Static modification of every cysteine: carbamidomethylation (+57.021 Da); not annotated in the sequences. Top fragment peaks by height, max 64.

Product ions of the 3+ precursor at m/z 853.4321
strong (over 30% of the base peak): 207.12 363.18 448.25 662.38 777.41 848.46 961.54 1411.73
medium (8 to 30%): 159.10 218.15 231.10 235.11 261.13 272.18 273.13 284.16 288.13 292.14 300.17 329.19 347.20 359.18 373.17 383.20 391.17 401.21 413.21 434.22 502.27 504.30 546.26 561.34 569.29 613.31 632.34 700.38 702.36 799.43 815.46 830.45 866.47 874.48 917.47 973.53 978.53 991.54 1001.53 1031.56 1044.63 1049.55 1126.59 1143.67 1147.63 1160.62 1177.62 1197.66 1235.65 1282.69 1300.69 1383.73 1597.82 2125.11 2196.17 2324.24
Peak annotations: 218.15 y2; 347.20 y3; 448.25 y4; 561.34 y5; 662.38 y6; 777.41 y7; 848.46 y8; 961.54 y9; 1147.63 y10; 2125.11 y18; 2196.17 y19; 2324.24 y20; 235.11 b2; 363.18 b3; 434.22 b4; 866.47 b7; 1126.59 b9; 613.31 b10^2; 1282.69 b11; 1411.73 b12; 1597.82 b13; 799.43 b13^2; 329.19 y3-18; 830.45 y8-18; 207.12 a2; 569.29 a5; 1197.66 a10 or b21-18^2; 159.10 immonium W
Sequence: AYQAYLRPYVGEWLADTITEAK
How sure: 0.99
Close rivals: nothing close
Chemical formula: C119H176N28O35; Calculated monoisotopic mass: 2557.2853 Da; Precursor error: -4.2 ppm; Explained intensity: 61%; From protein: Apolipoprotein A-II (apoa2, A0A671WM58); Position in protein: 145-166; Taxon: Sparus aurata; Cleavage: one end was not made by the enzyme; Residues the ladder does not order: A1-Y2, Y5-R7, P8-Y9, A21-K22

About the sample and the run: The sample originates from Sparus aurata. Sample conditions: material: liver (pool of three fish); time: t0 (start, 18 °C); medium: experimental feed formulation; setting: recirculating aquaculture system tanks; extract: urea/thiourea/CHAPS protein extract, filter-aided tryptic digest. Proteins were proteolysed with trypsin. Acquisition instrument: Q-Tof Ultima. The fragment scans are low resolution (about ±0.5 m/z).